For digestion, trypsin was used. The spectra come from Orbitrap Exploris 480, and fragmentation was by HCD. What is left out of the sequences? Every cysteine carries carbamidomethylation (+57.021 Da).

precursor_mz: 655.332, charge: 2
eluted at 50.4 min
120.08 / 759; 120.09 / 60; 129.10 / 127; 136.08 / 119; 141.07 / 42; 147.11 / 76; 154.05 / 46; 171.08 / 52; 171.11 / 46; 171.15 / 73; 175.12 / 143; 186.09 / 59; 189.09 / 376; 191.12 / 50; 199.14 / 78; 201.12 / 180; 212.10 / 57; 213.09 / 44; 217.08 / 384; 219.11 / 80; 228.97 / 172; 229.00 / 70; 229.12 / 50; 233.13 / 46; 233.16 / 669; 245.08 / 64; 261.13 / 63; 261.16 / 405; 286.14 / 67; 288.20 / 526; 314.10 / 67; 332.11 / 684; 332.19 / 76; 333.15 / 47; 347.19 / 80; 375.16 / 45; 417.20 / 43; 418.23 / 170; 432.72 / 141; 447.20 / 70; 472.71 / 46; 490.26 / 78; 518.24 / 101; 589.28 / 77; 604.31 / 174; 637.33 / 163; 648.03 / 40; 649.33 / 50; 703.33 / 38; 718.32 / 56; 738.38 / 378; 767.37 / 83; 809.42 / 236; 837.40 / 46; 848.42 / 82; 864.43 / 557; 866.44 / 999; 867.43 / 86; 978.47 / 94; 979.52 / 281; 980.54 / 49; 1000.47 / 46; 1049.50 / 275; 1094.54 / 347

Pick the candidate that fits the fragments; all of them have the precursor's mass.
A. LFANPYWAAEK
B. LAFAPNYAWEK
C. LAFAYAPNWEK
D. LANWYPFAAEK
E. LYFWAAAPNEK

Answer: A
b and y ion matches: 11 for A, 4 for B, 5 for C, 3 for D and 1 for E.

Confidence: near certain
What each peak is:
m/z 120.08: imm. F
m/z 129.10: y1-H2O
m/z 136.08: imm. Y
m/z 147.11: y1
m/z 233.16: a2
m/z 261.16: b2
m/z 332.19: b3
m/z 333.15: internal-FAN
m/z 347.19: y3
m/z 418.23: y4
m/z 432.72: y7²⁺
m/z 447.20: internal-PYW
m/z 518.24: internal-PYWA
m/z 604.31: y5
m/z 718.32: internal-PYWAAE
m/z 767.37: y6
m/z 864.43: y7
m/z 978.47: y8
m/z 1049.50: y9